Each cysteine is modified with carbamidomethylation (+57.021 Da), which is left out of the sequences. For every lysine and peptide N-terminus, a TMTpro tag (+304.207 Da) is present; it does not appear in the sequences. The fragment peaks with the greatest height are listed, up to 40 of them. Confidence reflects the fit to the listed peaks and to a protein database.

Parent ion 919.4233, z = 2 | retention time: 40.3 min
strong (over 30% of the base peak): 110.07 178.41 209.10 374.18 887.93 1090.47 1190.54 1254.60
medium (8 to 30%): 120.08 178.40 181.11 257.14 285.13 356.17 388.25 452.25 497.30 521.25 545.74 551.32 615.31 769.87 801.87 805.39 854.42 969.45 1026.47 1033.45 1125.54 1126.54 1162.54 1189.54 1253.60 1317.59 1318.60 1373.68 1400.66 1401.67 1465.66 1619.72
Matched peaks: 110.07 [imm H] | 120.08 [imm F] | 356.17 [y3-H2O] | 374.18 [y3] | 452.25 [b1] | 521.25 [y4] | 551.32 [b2-CH4SO] | 615.31 [b2] | 805.39 [y7] | 854.42 [b5-CH4SO] | 969.45 [b6-CH4SO] | 1026.47 [b7-CH4SO] | 1033.45 [b6] | 1090.47 [b7] | 1125.54 [b8-CH4SO] | 1126.54 [b8-CH4SO+i] | 1189.54 [b8] | 1190.54 [b8+i] | 1253.60 [b9-CH4SO] | 1317.59 [b9] | 1400.66 [b10-CH4SO]
Hits:
- M(ox)YSTDDGVQFHAF - 0.99
Molecular formula: C76[13C]7H117N17[15N]2O26S
Precursor mass error: +0.4 ppm
Explained intensity: 51%
Source protein: 116 kDa U5 small nuclear ribonucleoprotein component (EFTUD2, Q15029)
Peptide ends: one end was not made by the enzyme
Stretches of unproven order: S3-D6, H11-F13

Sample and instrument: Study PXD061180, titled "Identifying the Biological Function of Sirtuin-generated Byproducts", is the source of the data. The sample was sourced from Homo sapiens. Recorded for this sample: strain: HCT116; material: cell lysate; extract: soluble fraction after 48-58 °C heat gradient; multiplexed treatments: water control, O-acetyl-ADP-ribose, ADP-ribose, nicotinamide, NAD, AMP (1 mM each). Proteins were cut into peptides with trypsin. The peptide ions were fragmented by HCD; the mass spectrometer was Orbitrap Fusion Lumos.